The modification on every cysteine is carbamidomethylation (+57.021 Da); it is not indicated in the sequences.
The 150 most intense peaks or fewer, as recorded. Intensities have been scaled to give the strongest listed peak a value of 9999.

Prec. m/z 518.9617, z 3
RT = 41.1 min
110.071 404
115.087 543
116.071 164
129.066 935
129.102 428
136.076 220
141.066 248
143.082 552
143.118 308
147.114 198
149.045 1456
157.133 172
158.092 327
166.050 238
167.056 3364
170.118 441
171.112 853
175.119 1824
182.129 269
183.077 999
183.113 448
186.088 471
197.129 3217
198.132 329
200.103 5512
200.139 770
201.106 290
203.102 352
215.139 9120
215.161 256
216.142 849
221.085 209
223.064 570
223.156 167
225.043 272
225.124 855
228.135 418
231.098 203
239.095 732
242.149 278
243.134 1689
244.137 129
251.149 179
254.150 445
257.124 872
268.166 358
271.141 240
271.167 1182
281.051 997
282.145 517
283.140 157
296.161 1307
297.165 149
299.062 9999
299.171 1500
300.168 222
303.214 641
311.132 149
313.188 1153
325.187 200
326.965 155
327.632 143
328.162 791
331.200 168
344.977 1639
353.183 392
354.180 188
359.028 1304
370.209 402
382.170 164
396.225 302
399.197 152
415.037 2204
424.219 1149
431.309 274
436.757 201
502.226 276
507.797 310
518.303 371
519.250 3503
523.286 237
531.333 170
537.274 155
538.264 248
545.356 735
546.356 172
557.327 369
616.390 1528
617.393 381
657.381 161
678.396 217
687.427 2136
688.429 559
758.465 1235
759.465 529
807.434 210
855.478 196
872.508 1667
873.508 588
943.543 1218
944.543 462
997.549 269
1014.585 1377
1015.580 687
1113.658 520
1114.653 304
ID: EIAQVAANAAANKKR
Estimated confidence: secure, 99%
Runners-up: none
PTMs: none
Theoretical neutral mass: 1553.8638 Da
Precursor error: -0.3 ppm
Intensity explained: 42%
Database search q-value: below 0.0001
Observed mass: 1553.863 Da
Stretches of unproven order: E1-I2, A3-Q4
Labelled peaks: 158.092 (y1-NH3), 175.119 (y1), 215.139 (a2), 216.142 (a2+i), 225.124 (b2-H2O), 242.149 (internal VAA), 243.134 (b2), 244.137 (b2+i), 257.124 (internal AAN), 296.161 (b3-H2O), 297.165 (b3-H2O+i), 299.171 (internal AQV), 303.214 (y2), 313.188 (internal IAQ), 328.162 (internal AANA), 370.209 (internal AQVA), 424.219 (b4-H2O), 431.309 (y3), 436.757 (y8^2), 507.797 (y10^2), 523.286 (b5-H2O), 545.356 (y4), 546.356 (y4+i), 557.327 (y11^2), 616.390 (y5), 617.393 (y5+i), 687.427 (y6), 688.429 (y6+i), 758.465 (y7), 759.465 (y7+i), 855.478 (y8-NH3), 872.508 (y8), 873.508 (y8+i), 943.543 (y9), 944.543 (y9+i), 997.549 (y10-NH3), 1014.585 (y10), 1015.580 (y10+i), 1113.658 (y11), 1114.653 (y11+i)

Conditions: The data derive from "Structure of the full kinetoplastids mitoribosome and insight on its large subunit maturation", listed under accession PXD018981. The study's record names Leishmania tarentolae and Trypanosoma cruzi cruzi. The sample was digested using trypsin. The peptide ions were fragmented by HCD; the mass spectrometer was Q Exactive.